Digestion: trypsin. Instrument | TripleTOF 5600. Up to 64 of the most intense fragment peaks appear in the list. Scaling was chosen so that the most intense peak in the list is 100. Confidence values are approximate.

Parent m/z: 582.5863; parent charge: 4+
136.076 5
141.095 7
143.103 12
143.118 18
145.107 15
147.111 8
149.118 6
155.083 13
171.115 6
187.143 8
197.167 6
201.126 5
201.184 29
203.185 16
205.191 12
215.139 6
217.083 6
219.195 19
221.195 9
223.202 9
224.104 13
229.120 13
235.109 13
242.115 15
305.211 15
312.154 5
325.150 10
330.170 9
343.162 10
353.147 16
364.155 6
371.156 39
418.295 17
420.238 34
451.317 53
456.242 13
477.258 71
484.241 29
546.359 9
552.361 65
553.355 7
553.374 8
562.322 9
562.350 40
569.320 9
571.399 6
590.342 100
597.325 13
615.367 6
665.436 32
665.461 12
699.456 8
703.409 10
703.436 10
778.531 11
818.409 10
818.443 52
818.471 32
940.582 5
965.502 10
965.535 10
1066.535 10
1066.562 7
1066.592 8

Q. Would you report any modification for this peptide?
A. Yes, the peptide has an iTRAQ 8-plex tag on the N-terminus and an iTRAQ 8-plex tag on K16.

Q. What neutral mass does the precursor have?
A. Computed: 2326.316 Da. Method: (m/z − 1.00728) × 4.

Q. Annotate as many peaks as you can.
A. y1 +K(itraq8) 451.317, y2 +T 552.361, y3 +I 665.461, y4 +L 778.531, b1 +(itraq8)-D 420.238, b2 +G 477.258, b3 +I 590.342, b4 +I 703.436, b5 +D 818.443, b6 +F 965.535, b7 +T 1066.562, a3 562.350, IT-CO internal 187.143, IT internal 215.139, SE internal 217.083, TPGS internal 343.162, PGSE internal 371.156, PGSEL internal 484.241, PGSELL internal 597.325, intact tag 305.211

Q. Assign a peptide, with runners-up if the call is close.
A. (itraq8)-DGIIDFTPGSELLITK(itraq8) - 99%